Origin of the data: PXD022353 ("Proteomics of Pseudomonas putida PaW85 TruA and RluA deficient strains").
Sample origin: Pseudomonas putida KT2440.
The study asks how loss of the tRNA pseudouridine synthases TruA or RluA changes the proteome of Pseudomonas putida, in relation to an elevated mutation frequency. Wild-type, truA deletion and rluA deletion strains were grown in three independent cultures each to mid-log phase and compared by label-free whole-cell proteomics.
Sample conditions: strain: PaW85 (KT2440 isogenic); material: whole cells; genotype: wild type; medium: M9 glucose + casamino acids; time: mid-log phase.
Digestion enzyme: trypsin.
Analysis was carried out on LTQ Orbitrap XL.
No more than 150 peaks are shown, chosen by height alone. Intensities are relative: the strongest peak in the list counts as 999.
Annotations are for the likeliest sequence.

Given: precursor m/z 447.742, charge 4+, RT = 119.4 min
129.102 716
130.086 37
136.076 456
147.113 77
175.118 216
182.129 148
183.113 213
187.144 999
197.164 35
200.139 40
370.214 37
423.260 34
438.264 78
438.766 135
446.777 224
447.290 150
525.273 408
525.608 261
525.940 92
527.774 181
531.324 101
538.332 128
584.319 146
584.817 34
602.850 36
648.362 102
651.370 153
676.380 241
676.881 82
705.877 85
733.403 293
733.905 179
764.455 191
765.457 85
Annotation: y1 +R 175.118; y4 +EVK 531.324; y6++ +AH 370.214; y8++ +WE 527.774; y9++ +L 584.319; y10++ +K 648.362; y11++ +D 705.877; b8++ 525.273; a2 187.144; Imm-Y 136.076; y9++ 13C 584.817
Interpretation: TLYDKLWEAHEVKR
P(correct): 99%
Modifications: none | Backbone bonds with an ion: 7 of 13 | Source protein: 3-isopropylmalate dehydratase large subunit (leuC, Q88LE8) | Protein positions: 5-18 | Organism: Pseudomonas putida | Stretches of unproven order: T1-Y3, W7-E8, A9-H10, E11-K13